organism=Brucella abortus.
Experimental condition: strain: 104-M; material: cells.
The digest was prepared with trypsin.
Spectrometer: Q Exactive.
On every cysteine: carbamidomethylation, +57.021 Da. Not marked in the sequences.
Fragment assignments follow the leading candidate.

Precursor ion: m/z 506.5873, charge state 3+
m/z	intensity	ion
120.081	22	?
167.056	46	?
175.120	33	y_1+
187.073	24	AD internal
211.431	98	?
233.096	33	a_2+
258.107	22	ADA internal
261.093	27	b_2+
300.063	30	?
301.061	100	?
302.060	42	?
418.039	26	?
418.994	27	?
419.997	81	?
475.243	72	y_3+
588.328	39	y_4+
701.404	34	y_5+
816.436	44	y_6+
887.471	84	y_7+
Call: MEADALADLLYHR (secure, 99%)
PTMs: none
Chemical formula: C66H104N18O21S
Calculated monoisotopic mass: 1516.7344 Da
Precursor mass error: +3.7 ppm
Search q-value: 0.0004